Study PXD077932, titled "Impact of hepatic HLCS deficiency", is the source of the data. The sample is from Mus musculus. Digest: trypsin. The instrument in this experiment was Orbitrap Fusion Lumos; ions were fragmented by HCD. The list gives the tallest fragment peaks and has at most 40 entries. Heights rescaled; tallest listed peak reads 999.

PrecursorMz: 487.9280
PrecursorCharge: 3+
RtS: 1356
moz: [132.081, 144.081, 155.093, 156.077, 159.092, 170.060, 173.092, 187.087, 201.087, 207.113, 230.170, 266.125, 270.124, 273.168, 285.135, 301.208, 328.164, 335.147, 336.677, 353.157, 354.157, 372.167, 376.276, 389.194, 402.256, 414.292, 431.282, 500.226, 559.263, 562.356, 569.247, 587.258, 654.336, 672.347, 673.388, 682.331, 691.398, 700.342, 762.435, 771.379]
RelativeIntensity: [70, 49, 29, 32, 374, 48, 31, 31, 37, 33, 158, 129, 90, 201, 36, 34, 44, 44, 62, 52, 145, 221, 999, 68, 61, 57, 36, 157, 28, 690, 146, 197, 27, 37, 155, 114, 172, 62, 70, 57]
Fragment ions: 376.276 y1 +K[+229.1629]; 562.356 y2 +W; 691.398 y3 +E; 762.435 y4 +A; 372.167 b3 +SFH; 500.226 b4 +Q; 587.258 b5 +S; 700.342 b6 +L; 771.379 b7 +A; 273.168 y2-NH3^2+; 673.388 y3-H2O; 354.157 b3-H2O; 569.247 b5-H2O; 682.331 b6-H2O; 207.113 a2; 559.263 a5; 672.347 a6; 173.092 internal AE-CO; 201.087 internal AE; 266.125 internal HQ; 285.135 internal FH; 335.147 internal HQS-H2O; 353.157 internal HQS; 159.092 immonium W; 230.170 cleaved tag
Ranking:
* SFHQSLAEWK[+229.1629]: secure, 99%
PTMs: a TMT 6/10/11-plex tag on K10
Monoisotopic mass: 1460.7615 Da
Precursor mass error: +0.5 ppm
Matched intensity: 85%
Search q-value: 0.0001
Organism: Mus musculus
Precursor neutral mass: 1460.762 Da
Residues the ladder does not order: S1-H3